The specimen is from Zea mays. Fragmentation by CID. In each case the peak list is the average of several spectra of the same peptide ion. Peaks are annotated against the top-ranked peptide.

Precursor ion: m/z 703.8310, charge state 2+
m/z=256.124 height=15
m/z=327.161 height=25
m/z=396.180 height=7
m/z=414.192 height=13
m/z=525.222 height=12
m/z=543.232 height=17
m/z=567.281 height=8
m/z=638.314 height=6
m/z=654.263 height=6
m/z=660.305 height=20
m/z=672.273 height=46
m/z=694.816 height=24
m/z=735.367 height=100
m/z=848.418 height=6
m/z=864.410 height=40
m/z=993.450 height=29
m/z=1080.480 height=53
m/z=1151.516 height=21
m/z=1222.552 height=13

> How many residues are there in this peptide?
Length: 14 residues.

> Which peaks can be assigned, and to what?
y5 at 567.281, y6 at 638.314, y7 at 735.367, y8 at 864.410, y9 at 993.450, y10 at 1080.480, y11 at 1151.516, y12 at 1222.552, y13++ at 660.305, b3 at 256.124, b4 at 327.161, b5 at 414.192, b6 at 543.232, b7 at 672.273, b5-H2O at 396.180, b6-H2O at 525.222, b7-H2O at 654.263, precursor-H2O++ at 694.816

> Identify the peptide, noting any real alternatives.
SPAASEEPASFASR
How sure: firm
Other possibilities: none close

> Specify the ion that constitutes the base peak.
The peak at m/z 735.367 is y7: the last 7 residues (PASFASR), charge 1+.

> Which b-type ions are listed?
b3, b4, b5, b6 and b7.

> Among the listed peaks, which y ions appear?
y5, y6, y7, y8, y9, y10, y11, y12 and y13.

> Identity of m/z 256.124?
The peak at m/z 256.124 belongs to b3, i.e. the first 3 residues (SPA), charge 1+.